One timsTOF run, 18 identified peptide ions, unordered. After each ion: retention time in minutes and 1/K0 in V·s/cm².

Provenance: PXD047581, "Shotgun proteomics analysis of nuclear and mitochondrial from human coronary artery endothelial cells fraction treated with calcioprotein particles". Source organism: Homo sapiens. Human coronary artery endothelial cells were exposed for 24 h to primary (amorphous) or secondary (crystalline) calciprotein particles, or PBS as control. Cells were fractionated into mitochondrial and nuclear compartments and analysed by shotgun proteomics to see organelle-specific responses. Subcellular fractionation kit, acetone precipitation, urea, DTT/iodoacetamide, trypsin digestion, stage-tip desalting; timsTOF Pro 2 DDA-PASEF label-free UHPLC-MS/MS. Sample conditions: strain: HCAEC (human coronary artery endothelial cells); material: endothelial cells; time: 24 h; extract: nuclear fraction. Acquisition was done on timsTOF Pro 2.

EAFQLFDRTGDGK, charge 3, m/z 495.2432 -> 1/K0 0.795, RT 25.0 min
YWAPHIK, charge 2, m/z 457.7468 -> 1/K0 0.810, RT 15.4 min
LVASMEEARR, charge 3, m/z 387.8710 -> 1/K0 0.724, RT 10.0 min
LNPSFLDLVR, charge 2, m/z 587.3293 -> 1/K0 0.907, RT 43.3 min
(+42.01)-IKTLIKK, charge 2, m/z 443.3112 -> 1/K0 0.792, RT 23.5 min
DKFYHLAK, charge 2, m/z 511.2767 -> 1/K0 0.852, RT 9.7 min
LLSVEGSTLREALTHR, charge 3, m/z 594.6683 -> 1/K0 0.889, RT 27.8 min
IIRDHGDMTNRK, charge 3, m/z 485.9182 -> 1/K0 0.782, RT 7.0 min
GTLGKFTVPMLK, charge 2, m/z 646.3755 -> 1/K0 0.977, RT 33.1 min
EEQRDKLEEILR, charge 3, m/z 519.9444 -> 1/K0 0.784, RT 19.3 min
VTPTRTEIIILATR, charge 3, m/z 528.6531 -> 1/K0 0.792, RT 29.0 min
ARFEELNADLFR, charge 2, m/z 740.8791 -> 1/K0 1.028, RT 32.2 min
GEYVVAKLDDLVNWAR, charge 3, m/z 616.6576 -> 1/K0 0.848, RT 45.2 min
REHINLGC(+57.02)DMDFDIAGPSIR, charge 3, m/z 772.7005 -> 1/K0 0.945, RT 35.7 min
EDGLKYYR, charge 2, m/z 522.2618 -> 1/K0 0.876, RT 10.5 min
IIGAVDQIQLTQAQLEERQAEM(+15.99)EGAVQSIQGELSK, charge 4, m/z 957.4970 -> 1/K0 1.125, RT 50.3 min
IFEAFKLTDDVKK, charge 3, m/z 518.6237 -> 1/K0 0.792, RT 27.7 min
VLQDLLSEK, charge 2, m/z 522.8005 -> 1/K0 0.851, RT 23.3 min